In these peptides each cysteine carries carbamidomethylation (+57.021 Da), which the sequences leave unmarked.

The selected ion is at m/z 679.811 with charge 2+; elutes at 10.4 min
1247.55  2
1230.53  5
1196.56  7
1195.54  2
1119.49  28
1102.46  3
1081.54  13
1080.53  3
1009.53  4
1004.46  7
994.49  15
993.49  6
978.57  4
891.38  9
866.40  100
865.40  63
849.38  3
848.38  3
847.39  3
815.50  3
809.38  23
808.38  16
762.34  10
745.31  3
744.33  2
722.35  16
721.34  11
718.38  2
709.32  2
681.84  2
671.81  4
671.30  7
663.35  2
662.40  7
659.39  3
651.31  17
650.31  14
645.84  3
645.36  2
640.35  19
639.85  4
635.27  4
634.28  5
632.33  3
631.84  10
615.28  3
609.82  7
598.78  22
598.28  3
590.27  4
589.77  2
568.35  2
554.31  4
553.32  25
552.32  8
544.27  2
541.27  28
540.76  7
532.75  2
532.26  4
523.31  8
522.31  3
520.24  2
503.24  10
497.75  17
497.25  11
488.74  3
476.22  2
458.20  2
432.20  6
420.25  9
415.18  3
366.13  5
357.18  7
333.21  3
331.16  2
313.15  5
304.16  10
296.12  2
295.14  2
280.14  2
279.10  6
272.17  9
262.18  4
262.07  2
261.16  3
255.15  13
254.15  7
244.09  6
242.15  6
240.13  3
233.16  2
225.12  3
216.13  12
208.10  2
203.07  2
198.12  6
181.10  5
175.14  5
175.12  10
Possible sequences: {"YN(deam)SKGSAFACPR": "99%"}
Mods: deamidation on N2 | Monoisotopic mass: 1357.6085 Da | Cleavages seen: 11 of 11 | Neutral mass: 1357.607 Da | Stretches of unproven order: none
Marked peaks:
y1	175.12
y2-NH3	255.15
b2-NH3	262.07
y2	272.17
b2	279.10
internal-N(deam)SK-H2O	313.15
internal-N(deam)SK	331.16
b3	366.13
y3-NH3	415.18
y3	432.20
b4-H2O	476.22
y9-NH3^2	488.74
y9^2	497.25
y4	503.24
y10^2	540.76
y11^2	598.28
y5	650.31
precursor-NH3^2	671.30
b7	709.32
y6	721.34
y7	808.38
y8-H2O	847.39
y8-NH3	848.38
y8-NH3 13C	849.38
y8	865.40
y9	993.49
y10	1080.53
y11	1195.54

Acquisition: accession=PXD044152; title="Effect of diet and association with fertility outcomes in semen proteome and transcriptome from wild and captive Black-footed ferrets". Species sampled: Mustela nigripes. The sample: material: semen (pooled by diet group); method: C18 nanoLC 60 min, Orbitrap Exploris 480, data-dependent acquisition. Digested with trypsin.